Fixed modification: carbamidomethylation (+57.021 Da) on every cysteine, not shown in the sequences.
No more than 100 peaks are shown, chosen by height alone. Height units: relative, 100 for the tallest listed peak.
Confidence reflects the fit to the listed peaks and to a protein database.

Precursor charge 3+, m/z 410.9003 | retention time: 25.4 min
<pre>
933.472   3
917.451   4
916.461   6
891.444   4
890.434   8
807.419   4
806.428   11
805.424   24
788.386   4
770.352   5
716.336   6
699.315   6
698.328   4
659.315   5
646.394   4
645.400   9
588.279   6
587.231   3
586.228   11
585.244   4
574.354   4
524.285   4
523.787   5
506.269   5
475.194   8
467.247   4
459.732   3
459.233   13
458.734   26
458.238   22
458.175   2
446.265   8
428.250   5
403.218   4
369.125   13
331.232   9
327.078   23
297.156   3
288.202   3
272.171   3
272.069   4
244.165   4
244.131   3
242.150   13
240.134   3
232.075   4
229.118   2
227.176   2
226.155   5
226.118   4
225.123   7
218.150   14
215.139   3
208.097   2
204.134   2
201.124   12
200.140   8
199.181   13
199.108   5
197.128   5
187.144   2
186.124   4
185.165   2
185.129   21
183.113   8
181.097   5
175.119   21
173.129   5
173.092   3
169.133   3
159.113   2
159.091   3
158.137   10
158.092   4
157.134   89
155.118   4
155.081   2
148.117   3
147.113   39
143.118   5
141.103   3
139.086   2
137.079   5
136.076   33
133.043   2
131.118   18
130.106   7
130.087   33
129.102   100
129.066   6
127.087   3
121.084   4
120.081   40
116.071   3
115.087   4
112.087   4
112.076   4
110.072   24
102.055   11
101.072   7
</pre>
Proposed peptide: ALIQCAKDIAK
Match confidence: 99%
Formula: C53H95N15O16S
Intensity explained: 54%
Bonds covered: 9 of 10
Source protein: Vinculin (VCL, P18206)
Location: 1014-1024
Order not shown by the fragments: A1-L2
Fragment ions:
* 147.11 = y1 +K
* 218.15 = y2 +A
* 331.23 = y3 +I
* 446.27 = y4 +D
* 574.35 = y5 +K
* 645.40 = y6 +A
* 805.42 = y7 +C
* 403.22 = y7²⁺
* 933.47 = y8 +Q
* 467.25 = y8²⁺
* 523.79 = y9²⁺ +I
* 185.13 = b2 +AL
* 129.10 = y1-H2O
* 130.09 = y1-NH3
* 200.14 = y2-H2O
* 201.12 = y2-NH3
* 428.25 = y4-H2O
* 788.39 = y7-NH3
* 916.46 = y8-NH3
* 458.24 = y8-H2O²⁺
* 458.73 = y8-NH3²⁺
* 157.13 = a2
* 475.19 = CAKD internal
* 101.07 = imm(Q)
* 133.04 = imm(C(cam))
* 130.11 = y1-H2O 13C
* 148.12 = y1 13C
* 158.14 = a2 13C
* 459.23 = y8-NH3²⁺ 13C
* 459.73 = y8-NH3²⁺ 13C2
* 524.29 = y9²⁺ 13C
* 806.43 = y7 13C

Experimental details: The sample was obtained from Homo sapiens. For digestion, trypsin was used. Fragment ions were generated by HCD.